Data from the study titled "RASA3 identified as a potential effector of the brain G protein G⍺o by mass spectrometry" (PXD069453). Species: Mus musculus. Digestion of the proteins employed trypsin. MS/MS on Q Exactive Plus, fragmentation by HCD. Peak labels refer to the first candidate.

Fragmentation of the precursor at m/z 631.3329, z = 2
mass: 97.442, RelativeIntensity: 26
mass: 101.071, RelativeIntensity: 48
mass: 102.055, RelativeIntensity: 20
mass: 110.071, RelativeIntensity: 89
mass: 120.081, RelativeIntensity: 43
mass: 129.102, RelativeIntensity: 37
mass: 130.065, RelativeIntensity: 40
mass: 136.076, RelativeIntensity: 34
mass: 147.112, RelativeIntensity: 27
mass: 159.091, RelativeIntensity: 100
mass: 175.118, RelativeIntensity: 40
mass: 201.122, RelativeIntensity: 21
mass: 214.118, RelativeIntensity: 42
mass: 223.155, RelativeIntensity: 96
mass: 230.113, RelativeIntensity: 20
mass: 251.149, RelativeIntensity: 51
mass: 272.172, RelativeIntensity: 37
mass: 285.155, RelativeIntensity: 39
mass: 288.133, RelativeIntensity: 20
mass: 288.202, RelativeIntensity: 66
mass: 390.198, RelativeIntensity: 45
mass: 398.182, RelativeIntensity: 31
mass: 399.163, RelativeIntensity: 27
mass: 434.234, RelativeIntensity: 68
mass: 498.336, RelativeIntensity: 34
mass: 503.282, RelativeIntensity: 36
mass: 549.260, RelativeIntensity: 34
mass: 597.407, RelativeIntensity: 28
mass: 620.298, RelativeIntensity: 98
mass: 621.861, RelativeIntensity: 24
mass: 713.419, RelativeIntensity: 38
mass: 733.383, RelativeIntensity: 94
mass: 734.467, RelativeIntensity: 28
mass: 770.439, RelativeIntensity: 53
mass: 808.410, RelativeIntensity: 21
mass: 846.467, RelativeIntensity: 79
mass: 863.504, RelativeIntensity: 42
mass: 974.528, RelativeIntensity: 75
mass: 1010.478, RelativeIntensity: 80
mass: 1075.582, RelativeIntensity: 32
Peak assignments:
101.071: imm Q
159.091: imm W
175.118: y1
288.133: b2
398.182: b3-H2O
399.163: b3-NH3
434.234: y4
549.260: y5
620.298: y6
733.383: y7
846.467: y8
974.528: y9
1075.582: y10
Match: WTQLLAN[Deamidated]SATR
ID confidence: 99%
Monoisotopic mass: 1260.6463 Da | Error: +4.0 ppm | Matched intensity: 40% | Backbone bonds with an ion: 8 of 10 | Protein match: Spectrin alpha chain, non-erythrocytic 1 (Sptan1, P16546) | Protein positions: 2065-2075 | Protein's organism: Mus musculus | Measured neutral mass: 1260.651 Da | Order taken from the database: S8-T10